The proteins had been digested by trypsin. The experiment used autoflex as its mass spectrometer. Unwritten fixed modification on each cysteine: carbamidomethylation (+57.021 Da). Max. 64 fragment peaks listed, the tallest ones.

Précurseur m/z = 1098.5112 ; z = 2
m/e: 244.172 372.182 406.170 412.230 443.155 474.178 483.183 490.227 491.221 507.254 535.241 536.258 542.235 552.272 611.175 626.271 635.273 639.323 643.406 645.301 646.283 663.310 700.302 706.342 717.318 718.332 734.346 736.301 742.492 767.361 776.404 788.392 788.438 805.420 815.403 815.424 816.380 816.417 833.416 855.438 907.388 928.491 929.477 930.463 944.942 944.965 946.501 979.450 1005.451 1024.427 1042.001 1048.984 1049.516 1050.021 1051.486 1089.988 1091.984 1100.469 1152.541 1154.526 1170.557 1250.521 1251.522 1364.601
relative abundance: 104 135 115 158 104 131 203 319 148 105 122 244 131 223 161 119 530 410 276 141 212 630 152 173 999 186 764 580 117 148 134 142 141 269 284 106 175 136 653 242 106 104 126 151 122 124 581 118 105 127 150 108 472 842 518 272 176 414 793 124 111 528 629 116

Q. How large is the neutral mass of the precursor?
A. M = (m/z − 1.00728) × 2 = 2195.008 Da.

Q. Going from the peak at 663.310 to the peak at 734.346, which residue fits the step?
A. Gap 71.036: alanine (A), residue mass 71.037.

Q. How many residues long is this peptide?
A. 19 residues long.

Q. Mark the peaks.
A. y6 736.301, y8 1024.427, y10 1250.521, y13^2 767.361, y18^2 1048.984, b6 663.310, b7 734.346, b8 833.416, b9 946.501, y4-H3PO4 412.230, y10-H3PO4 1152.541, b6-H2O 645.301, b6-NH3 646.283, b7-NH3 717.318, b8-H2O 815.403, b8-NH3 816.380, b9-H2O 928.491, b9-NH3 929.477, a8 805.420, prec-H3PO4^2 1049.516, prec-NH3^2 1089.988, int(NYQ) 406.170, prec-H3PO4^2+i 1050.021, y10+i 1251.522

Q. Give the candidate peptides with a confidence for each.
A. VGTNYQAVIPECKPES(ph)PAR
Posterior probability: 99%

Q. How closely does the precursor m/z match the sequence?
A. The calculated m/z equals 1098.5114; accordingly, the error equals -0.2 ppm.

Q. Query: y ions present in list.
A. y6, y8, y10, y13 and y18.

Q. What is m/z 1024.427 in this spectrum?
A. The m/z 1024.427 peak is y8, meaning the last 8 residues (CKPESPAR), charge 1+.